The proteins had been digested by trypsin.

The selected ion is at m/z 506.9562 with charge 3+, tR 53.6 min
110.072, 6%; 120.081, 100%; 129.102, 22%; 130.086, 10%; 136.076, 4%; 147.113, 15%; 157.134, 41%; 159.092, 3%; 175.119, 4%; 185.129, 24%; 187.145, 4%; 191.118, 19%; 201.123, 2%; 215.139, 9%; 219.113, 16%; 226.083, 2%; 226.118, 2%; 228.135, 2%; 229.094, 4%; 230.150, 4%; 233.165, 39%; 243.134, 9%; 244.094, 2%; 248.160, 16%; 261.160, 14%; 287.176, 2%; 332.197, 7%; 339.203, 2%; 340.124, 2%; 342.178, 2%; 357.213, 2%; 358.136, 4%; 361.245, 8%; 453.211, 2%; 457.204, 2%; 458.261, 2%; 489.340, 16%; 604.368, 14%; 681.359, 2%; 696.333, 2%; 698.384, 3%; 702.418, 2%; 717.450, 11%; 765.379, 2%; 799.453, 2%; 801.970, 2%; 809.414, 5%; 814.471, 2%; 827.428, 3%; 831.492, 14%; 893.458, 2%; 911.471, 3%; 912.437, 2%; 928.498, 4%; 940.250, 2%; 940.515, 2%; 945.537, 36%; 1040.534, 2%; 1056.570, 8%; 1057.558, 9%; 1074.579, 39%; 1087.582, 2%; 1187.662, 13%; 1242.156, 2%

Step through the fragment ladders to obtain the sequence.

For the precursor at m/z 506.9562 in charge state 3+, the neutral mass is 1517.847 Da.

The y series goes from the C-terminus, and its starting value is water plus a proton (19.018):
y1 147.113: +128.095 = K
y2 248.160: +101.047 = T
y3 361.245: +113.085 = L/I
y4 489.340: +128.095 = K
y5 604.368: +115.028 = D
y6 717.450: +113.082 = L/I
y7 831.492: +114.042 = N
y8 945.537: +114.045 = N
y9 1074.579: +129.042 = E
y10 1187.662: +113.083 = L/I
From the last y ion to the intact peptide (MH+): 331.19 = residues left unassigned

b series, N-terminal residue first, counted from a proton (1.007):
b2 185.129: +184.122 = a gap consistent with A + L/I
b3 332.197: +147.068 = F

Result: [184.122 Da]FLENNLDKLTK, incomplete where a mass is shown. L = Leu or Ile.

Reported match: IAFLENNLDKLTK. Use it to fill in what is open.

IA weighs 184.121, for the gap of 184.122.
Peptide mass: 1517.845 Da (calculated).

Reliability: confident, 99%
Explained peaks:
| m/z | ion |
|---|---|
| 120.081 | F immonium |
| 129.102 | y1-18 |
| 130.086 | y1-17 |
| 147.113 | y1 |
| 157.134 | a2 |
| 185.129 | b2 |
| 187.145 | internal LT-28 |
| 191.118 | internal AF-28 |
| 215.139 | internal LT |
| 219.113 | internal AF |
| 226.083 | internal EN-18 |
| 228.135 | internal NL |
| 229.094 | internal NN |
| 230.150 | y2-18 |
| 233.165 | internal FL-28 |
| 243.134 | internal LE |
| 244.094 | internal EN |
| 248.160 | y2 |
| 261.160 | internal FL |
| 332.197 | b3 |
| 340.124 | internal ENN-18 |
| 342.178 | internal NNL |
| 357.213 | internal LDK |
| 358.136 | internal ENN |
| 361.245 | y3 |
| 457.204 | internal NNLD |
| 458.261 | internal DKLT |
| 489.340 | y4 |
| 604.368 | y5 |
| 717.450 | y6 |
| 814.471 | y7-17 |
| 831.492 | y7 |
| 945.537 | y8 |
| 1056.570 | y9-18 |
| 1057.558 | y9-17 |
| 1074.579 | y9 |
| 1187.662 | y10 |